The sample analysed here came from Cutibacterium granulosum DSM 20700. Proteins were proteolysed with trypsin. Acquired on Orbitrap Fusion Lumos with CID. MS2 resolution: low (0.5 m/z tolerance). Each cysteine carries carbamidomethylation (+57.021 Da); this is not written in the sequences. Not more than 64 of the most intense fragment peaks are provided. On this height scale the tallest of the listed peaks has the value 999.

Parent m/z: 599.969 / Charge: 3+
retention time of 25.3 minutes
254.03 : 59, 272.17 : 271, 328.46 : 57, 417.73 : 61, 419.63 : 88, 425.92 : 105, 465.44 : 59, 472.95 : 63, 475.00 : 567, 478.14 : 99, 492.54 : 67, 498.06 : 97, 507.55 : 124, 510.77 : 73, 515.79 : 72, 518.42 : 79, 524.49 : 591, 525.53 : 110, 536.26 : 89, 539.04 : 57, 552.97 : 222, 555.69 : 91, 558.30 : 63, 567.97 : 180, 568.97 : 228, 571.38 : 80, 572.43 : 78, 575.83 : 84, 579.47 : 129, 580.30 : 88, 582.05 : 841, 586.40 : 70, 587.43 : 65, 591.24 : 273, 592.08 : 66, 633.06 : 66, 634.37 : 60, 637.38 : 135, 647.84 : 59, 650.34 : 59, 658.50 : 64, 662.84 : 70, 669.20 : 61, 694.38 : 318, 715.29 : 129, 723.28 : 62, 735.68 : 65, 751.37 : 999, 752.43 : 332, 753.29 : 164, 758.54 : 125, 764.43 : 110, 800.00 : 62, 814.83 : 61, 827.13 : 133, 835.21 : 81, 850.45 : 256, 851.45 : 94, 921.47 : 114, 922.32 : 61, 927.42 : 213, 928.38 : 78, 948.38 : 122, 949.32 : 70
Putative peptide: AKHPAMQLAVGGCMAQK
Match confidence: 99%
Modified residues: only the fixed ones; Share of listed intensity explained: 50%; Bonds covered: 8 of 16; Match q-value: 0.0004; Protein: tRNA-2-methylthio-N(6)-dimethylallyladenosine synthase (miaB, U1FGE4); Measured neutral mass: 1796.885 Da; Residues whose order the peaks leave open: A1-K2, H3-M6, C13-K17
Explained peaks:
425.92  y_8 2+
475.00  b_9 2+
524.49  b_10 2+
552.97  b_11 2+
582.05  y_11 2+
637.38  y_5
694.38  y_6
751.37  y_7
752.43  y_7 isotope
764.43  b_7
800.00  y_15 2+
850.45  y_8
851.45  y_8 isotope
921.47  y_9
922.32  y_9 isotope